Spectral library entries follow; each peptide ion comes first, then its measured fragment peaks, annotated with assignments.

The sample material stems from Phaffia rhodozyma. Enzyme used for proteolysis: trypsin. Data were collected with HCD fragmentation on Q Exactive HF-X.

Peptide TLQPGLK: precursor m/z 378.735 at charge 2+
1) 110.072,10
2) 120.081,12
3) 129.018,14
4) 129.102,19 = y1-H2O
5) 130.086,9 = y1-NH3
6) 136.076,15
7) 143.118,12
8) 147.113,15 = y1
9) 155.081,6 = internal-PG
10) 156.139,4
11) 169.134,7
12) 175.119,8
13) 185.081,50
14) 187.144,100 = a2
15) 193.097,18
16) 197.128,5 = b2-H2O
17) 215.139,15 = b2
18) 221.129,4
19) 259.154,9
20) 260.197,4 = y2
21) 262.663,4
22) 265.961,9
23) 266.958,33
24) 268.165,7 = internal-PGL
25) 284.969,4
26) 301.057,7
27) 310.176,4
28) 317.218,9 = y3
29) 323.022,4
30) 343.233,6
31) 351.203,6
32) 355.281,3
33) 383.277,7
34) 396.224,4 = internal-LQPG
35) 414.271,44 = y4
36) 520.277,6
37) 524.319,23
38) 525.302,37 = y5-NH3
39) 542.330,9 = y5
40) 655.416,5 = y6
Reliability: 0.99

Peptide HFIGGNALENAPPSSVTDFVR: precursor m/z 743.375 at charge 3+
1) 110.071,10 = Imm-H
2) 112.112,16
3) 175.119,10 = y1
4) 187.144,26
5) 199.180,23
6) 225.196,85
7) 227.175,21
8) 232.140,30
9) 253.191,52
10) 285.134,10 = b2
11) 347.167,13
12) 349.174,12 = b7^2+
13) 400.259,23
14) 421.255,11 = y3
15) 476.209,16
16) 504.261,15 = y9^2+
17) 552.787,100 = y10^2+
18) 557.285,11
19) 562.777,20 = b11^2+
20) 589.294,19
21) 617.812,23
22) 626.303,11 = b6
23) 630.820,32
24) 686.882,10
25) 697.341,37 = b7
26) 717.352,22
27) 733.870,10
28) 810.425,20 = b8
29) 910.462,10 = y8
30) 939.469,15 = b9
31) 1007.516,46 = y9
32) 1016.511,39
33) 1042.527,25
34) 1053.511,9 = b10
35) 1087.548,39 = y10-NH3
36) 1104.567,67 = y10
37) 1113.564,18
38) 1124.548,22 = b11
39) 1234.616,82
40) 1260.631,27
Reliability: 0.99

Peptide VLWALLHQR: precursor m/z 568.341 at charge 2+
1) 130.065,6
2) 132.081,4
3) 141.102,6
4) 159.092,90 = Imm-W
5) 175.119,14 = y1
6) 185.165,70 = a2
7) 187.087,3
8) 213.160,25 = b2
9) 216.724,3
10) 230.129,12 = internal-WA-CO
11) 241.097,3
12) 258.124,22 = internal-WA
13) 272.175,4 = internal-LW-CO
14) 284.197,3
15) 286.151,3 = y2-NH3
16) 300.170,9 = internal-LW
17) 303.177,16 = y2
18) 333.705,8 = y5^2+
19) 354.218,3
20) 369.224,12 = y6^2+
21) 371.207,16 = internal-LWA
22) 397.281,4
23) 399.238,15 = b3
24) 423.209,4 = y3-NH3
25) 440.236,45 = y3
26) 442.281,3 = a4
27) 453.750,40 = y7-NH3^2+
28) 462.264,46 = y7^2+
29) 470.276,16 = b4
30) 484.291,5 = internal-LWAL
31) 518.806,15 = y8^2+
32) 538.339,3
33) 553.320,51 = y4
34) 583.360,5 = b5
35) 666.404,63 = y5
36) 720.416,3 = y6-NH3
37) 737.441,93 = y6
38) 906.493,6 = y7-NH3
39) 923.520,100 = y7
40) 1036.604,6 = y8
Reliability: 0.99